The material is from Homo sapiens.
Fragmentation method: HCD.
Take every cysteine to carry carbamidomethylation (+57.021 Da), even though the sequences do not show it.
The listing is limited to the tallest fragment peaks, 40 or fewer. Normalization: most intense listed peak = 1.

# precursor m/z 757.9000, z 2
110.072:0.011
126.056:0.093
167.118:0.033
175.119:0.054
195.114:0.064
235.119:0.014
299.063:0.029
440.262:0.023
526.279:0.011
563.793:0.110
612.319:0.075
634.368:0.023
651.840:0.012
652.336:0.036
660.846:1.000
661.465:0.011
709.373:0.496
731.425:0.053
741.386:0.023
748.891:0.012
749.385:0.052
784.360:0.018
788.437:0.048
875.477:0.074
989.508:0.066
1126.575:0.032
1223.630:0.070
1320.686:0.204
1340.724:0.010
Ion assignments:
- 175.119: y1 +R
- 440.262: y4 +PPA
- 634.368: y6 +PP
- 731.425: y7 +P
- 788.437: y8 +G
- 875.477: y9 +S
- 989.508: y10 +N
- 1126.575: y11 +H
- 563.793: y11++
- 1223.630: y12 +P
- 612.319: y12++
- 1320.686: y13 +P
- 660.846: y13++
- 709.373: y14++ +P
- 195.114: b2 +PP
- 526.279: b5 +PPH
- 651.840: y13-H2O++
- 652.336: y13-NH3++
- 167.118: a2
- 748.891: prec-H2O++
- 749.385: prec-NH3++
- 235.119: internal-PH
- 110.072: immonium H
Leading candidate: PPPPHNSGPPPPPAR
Posterior probability: 0.99
Calculated mass: 1513.7790 Da
Precursor error: +4.3 ppm
Explained intensity: 93%
Cleavages seen: 11 of 14
Protein's organism: Homo sapiens
Neutral mass: 1513.785 Da
Stretches of unproven order: P12-A14